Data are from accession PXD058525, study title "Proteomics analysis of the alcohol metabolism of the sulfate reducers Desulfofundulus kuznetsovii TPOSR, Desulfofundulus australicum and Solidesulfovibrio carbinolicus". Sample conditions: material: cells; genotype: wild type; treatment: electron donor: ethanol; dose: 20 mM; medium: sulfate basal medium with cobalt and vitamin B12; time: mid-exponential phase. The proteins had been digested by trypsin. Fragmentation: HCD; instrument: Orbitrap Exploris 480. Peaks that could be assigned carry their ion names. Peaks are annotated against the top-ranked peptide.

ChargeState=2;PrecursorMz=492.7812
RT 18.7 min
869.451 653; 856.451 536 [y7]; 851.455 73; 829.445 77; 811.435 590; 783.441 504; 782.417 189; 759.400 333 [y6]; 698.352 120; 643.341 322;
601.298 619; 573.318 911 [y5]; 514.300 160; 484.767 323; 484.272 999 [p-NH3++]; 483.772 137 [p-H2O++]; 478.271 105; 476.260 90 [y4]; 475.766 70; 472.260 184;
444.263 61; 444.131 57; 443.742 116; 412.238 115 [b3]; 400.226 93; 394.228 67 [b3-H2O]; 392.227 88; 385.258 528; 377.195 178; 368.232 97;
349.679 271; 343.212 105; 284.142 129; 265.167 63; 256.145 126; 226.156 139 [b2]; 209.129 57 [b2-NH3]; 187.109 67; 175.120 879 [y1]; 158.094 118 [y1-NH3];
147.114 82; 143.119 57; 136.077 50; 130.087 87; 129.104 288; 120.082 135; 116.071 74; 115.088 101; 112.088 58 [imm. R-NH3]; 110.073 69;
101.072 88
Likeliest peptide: KPWPGMLR
Conf.: 0.99
PTMs: none | Molecular formula: C46H73N13O9S | Error: +10.5 ppm | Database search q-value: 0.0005 | Precursor neutral mass: 983.548 Da